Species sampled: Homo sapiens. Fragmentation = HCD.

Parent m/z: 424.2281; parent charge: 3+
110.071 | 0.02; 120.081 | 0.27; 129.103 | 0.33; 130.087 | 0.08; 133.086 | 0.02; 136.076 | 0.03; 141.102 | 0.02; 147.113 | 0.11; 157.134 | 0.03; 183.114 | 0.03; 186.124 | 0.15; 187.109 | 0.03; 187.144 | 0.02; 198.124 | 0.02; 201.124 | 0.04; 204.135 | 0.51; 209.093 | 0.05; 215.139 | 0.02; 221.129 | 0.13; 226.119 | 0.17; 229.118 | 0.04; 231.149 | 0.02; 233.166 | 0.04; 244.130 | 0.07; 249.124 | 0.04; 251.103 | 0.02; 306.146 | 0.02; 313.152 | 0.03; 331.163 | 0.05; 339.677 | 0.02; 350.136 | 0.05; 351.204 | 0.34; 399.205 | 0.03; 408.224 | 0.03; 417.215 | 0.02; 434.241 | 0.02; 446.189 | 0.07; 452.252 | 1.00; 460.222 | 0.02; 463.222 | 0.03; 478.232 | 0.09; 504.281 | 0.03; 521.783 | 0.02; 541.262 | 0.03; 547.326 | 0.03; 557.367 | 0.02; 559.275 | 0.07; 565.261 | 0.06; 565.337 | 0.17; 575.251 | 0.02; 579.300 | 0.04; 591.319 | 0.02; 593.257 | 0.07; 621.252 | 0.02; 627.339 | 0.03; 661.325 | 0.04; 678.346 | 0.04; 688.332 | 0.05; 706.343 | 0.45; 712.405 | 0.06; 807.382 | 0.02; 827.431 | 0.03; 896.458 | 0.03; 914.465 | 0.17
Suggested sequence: IDKSDFITFGK 99%
Modifications: none | Theoretical neutral mass: 1269.6605 Da | Precursor neutral mass: 1269.662 Da
Peak assignments:
120.081,immonium F
129.103,y1-H2O
130.087,y1-NH3
147.113,y1
186.124,y2-H2O
187.109,y2-NH3
187.144,IT-CO internal
201.124,a2
204.135,y2
215.139,IT internal
221.129,TF-CO internal
229.118,b2
244.130,DK internal
249.124,TF internal
306.146,TFG internal
313.152,DKS-H2O internal
331.163,DKS internal
350.136,SDF internal
351.204,y3
434.241,y4-H2O
446.189,DKSD internal
452.252,y4
463.222,SDFI internal
478.232,KSDF internal
521.783,y9²⁺
541.262,b5-H2O
547.326,y5-H2O
559.275,b5
565.337,y5
579.300,y10²⁺
678.346,a6
688.332,b6-H2O
706.343,b6
712.405,y6
827.431,y7
896.458,y8-H2O
914.465,y8